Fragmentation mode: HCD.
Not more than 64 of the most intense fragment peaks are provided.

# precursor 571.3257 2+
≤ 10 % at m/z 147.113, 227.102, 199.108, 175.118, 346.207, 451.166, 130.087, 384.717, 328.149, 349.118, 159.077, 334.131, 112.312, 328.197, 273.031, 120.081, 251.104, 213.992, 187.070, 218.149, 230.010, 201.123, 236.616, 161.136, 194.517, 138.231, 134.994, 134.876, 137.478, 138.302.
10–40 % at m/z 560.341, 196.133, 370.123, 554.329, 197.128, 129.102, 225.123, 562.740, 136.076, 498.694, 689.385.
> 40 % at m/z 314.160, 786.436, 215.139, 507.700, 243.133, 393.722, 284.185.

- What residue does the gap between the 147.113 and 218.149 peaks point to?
  The spacing of 71.036 matches alanine (A), whose residue mass is 71.037.

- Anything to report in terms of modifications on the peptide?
  Negative.

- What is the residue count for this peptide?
  Number of residues: 10.

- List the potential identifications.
  1. ELLPETLQAK, 99%

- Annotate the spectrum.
  - y(7), 786.436
- a(2), 215.139
- b(2), 243.133
- y(7)++, 393.722
- y(5), 560.341
- y(1)-H2O, 129.102
- b(2)-H2O, 225.123
- y(6), 689.385
- y(1), 147.113
- internal PE, 227.102
- internal PE-CO, 199.108
- y(3), 346.207
- y(1)-NH3, 130.087
- y(7)-H2O++, 384.717
- internal PET, 328.149
- y(3)-H2O, 328.197
- y(2), 218.149
- y(2)-NH3, 201.123

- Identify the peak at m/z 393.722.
  m/z 393.722 is due to y(7)++, that is, the last 7 residues (PETLQAK), charge 2+.